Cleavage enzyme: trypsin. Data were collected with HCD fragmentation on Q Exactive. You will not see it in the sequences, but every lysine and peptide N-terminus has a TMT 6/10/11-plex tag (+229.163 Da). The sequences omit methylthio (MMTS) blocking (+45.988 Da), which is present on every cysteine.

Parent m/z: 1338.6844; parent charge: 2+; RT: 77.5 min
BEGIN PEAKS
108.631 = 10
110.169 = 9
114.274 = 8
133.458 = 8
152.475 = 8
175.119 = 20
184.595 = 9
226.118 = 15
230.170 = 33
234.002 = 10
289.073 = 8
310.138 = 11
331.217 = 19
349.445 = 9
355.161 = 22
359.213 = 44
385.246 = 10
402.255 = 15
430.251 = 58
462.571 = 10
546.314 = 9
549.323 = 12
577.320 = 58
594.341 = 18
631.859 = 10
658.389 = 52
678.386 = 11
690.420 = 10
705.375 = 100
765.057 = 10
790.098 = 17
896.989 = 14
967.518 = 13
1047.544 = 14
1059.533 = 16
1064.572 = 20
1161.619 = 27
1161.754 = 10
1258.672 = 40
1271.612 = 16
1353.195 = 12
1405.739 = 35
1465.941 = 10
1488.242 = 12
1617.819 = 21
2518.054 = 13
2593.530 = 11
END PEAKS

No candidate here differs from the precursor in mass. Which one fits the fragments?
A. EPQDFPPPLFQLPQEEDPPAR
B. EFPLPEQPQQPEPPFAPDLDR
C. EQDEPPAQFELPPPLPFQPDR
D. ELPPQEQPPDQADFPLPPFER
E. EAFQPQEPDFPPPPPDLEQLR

Answer: E, EAFQPQEPDFPPPPPDLEQLR. For the b and y ions, the match counts are 2 for A, 2 for B, 4 for C, 2 for D and 14 for E.

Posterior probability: 0.99
Annotated peaks:
705.375,b4
430.251,b2
577.320,b3
658.389,y5
359.213,b1
1258.672,y11
1405.739,y12
230.170,cleaved tag
1161.619,y10
355.161,internal PQE
1617.819,y14
1064.572,y9
175.119,y1
331.217,a1
1271.612,b9
1059.533,b7
226.118,internal QP
402.255,a2
1047.544,y9-NH3
967.518,y8
549.323,a3
310.138,internal PPD